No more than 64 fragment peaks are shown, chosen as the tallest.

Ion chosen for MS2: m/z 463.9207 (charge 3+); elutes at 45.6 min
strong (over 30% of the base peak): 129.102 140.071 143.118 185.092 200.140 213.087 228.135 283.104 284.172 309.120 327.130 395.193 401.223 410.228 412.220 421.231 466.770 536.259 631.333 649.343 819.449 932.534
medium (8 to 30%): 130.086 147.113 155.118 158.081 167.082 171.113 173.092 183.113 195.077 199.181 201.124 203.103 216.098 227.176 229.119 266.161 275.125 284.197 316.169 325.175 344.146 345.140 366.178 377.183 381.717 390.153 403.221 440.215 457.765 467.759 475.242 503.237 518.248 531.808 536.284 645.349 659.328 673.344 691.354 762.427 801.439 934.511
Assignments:
129.102  y1-H2O+
130.086  y1-NH3+
143.118  internal LG-CO
147.113  y1+
171.113  internal LG
199.181  internal IL-CO
200.140  internal NI-CO
201.124  internal ID-CO
203.103  a2+
213.087  b2-H2O+
216.098  internal TN
227.176  internal IL
228.135  internal NI
229.119  internal ID
266.161  y2-H2O+
275.125  internal HH
284.172  y2+
284.197  internal ILG
316.169  y5-H2O++
325.175  y5++
327.130  b3-H2O+
345.140  b3+
366.178  internal IDH
381.717  y6++
390.153  internal DHH
401.223  y7-H2O++
403.221  y3-H2O+
410.228  y7++
421.231  y3+
440.215  b4-H2O+
457.765  y8-H2O++
466.770  y8++
503.237  internal IDHH
518.248  y4-H2O+
536.259  y4+
631.333  y5-H2O+
649.343  y5+
762.427  y6+
801.439  y7-H2O+
819.449  y7+
932.534  y8+
Peptide matches:
1. ETNILGIIDHHK (confidence 99%)
Modifications: none
Calculated mass: 1388.7412 Da
Precursor mass error: -0.7 ppm
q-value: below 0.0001
Protein match: inorganic diphosphatase (ppa1, A0AA86ALF2)
Location: 85-96
Organism: Sulfurospirillum multivorans
Observed mass: 1388.740 Da

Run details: Organisms in this study: Sulfurospirillum multivorans and Sulfurospirillum cavolei NBRC 109482. Sample details: material: cells; extract: crude extract, short SDS gel cleanup. The peptides come from proteins digested with trypsin. The peptide ions were fragmented by HCD; the mass spectrometer was Orbitrap Fusion.